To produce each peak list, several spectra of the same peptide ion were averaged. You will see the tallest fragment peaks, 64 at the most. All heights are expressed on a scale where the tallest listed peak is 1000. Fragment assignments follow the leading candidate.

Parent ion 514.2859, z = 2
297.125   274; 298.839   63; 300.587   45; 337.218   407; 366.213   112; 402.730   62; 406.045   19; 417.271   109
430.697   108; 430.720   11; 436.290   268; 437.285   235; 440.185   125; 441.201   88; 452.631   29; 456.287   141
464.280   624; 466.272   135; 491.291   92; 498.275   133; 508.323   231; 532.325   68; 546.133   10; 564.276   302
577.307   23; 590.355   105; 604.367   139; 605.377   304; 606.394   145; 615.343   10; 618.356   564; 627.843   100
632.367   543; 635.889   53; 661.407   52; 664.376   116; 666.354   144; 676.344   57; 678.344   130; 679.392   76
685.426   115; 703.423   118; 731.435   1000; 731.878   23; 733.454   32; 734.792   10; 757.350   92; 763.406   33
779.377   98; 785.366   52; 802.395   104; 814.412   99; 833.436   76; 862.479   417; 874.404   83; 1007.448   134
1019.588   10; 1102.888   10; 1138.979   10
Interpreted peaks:
ion	m/z
b8	731.435
b5	464.280
b7	618.356
b9	862.479
y5	564.276
y2	297.125
a5	436.290
a7	590.355
Matches:
1. VPPAVPGIMF | 0.90
PTMs: none | Bonds covered: 4 of 9 | Order not shown by the fragments: V1-V5, P6-G7

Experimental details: Organism: Zea mays. Peptides were fragmented with CID.